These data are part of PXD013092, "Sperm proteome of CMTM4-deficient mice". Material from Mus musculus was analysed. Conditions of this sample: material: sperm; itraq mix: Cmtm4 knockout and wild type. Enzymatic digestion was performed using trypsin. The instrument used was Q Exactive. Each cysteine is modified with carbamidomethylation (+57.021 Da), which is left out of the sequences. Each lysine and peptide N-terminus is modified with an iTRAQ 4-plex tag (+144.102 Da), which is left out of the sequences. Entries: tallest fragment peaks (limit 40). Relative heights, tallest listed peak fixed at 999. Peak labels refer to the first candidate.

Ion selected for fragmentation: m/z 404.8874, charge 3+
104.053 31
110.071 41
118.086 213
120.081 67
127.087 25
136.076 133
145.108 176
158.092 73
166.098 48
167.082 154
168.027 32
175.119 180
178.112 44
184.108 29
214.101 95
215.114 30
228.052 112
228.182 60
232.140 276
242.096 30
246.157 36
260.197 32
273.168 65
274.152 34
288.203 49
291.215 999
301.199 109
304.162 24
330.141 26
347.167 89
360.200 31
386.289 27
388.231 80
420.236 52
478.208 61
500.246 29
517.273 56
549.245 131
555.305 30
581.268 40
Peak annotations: 175.119 y1 +R | 304.162 y2 +E | 517.273 y4 +NV | 273.168 b1 +Q | 420.236 b2 +F | 158.092 y1-17 | 500.246 y4-17 | 555.305 a3 | 120.081 imm F | 136.076 imm Y | 145.108 whole tag
Proposed sequence: QFYINVER, probability 98%
Mods: only the fixed ones | Calculated monoisotopic mass: 1211.6421 Da | Precursor error: -1.4 ppm | Explained intensity: 23% | Backbone bonds with an ion: 5 of 7 | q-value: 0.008